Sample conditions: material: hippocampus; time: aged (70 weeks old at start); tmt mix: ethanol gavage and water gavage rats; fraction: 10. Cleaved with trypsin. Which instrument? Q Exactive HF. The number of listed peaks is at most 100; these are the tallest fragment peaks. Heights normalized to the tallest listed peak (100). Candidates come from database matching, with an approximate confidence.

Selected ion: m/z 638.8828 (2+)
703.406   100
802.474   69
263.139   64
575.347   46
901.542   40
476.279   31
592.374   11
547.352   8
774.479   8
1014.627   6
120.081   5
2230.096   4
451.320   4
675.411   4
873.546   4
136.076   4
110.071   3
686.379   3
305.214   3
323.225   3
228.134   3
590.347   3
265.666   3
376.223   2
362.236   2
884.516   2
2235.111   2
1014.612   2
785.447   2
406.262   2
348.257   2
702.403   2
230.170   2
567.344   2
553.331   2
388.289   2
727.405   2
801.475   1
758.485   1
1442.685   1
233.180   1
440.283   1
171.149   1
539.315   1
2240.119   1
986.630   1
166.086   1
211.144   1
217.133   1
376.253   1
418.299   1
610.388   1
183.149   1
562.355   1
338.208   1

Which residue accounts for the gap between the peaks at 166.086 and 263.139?
The gap is 97.053, which matches proline (P), residue mass 97.053.

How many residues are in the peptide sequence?
Its length is 9 residues.

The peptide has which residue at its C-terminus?
Phenylalanine, F.

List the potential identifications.
(+304.21)-GNVQVVIPF
Reliability: very strong, 99%

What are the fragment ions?
imm. F	120.081
y1	166.086
internal IP-CO	183.149
internal IP	211.144
internal VQ	228.134
y2	263.139
cleaved tag	305.214
b1	362.236
y3	376.223
b2	476.279
a3	547.352
b3	575.347
a4	675.411
b4-NH3	686.379
b4	703.406
a5	774.479
b5-NH3	785.447
b5	802.474
a6	873.546
b6-NH3	884.516
b6	901.542
a7	986.630
b7	1014.627

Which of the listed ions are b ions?
b1, b2, b3, b4, b5, b6 and b7.

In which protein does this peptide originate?
Ubiquitin-like modifier-activating enzyme 1 (Uba1, Q5U300), residues 605 to 613.

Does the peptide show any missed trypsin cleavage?
There are none.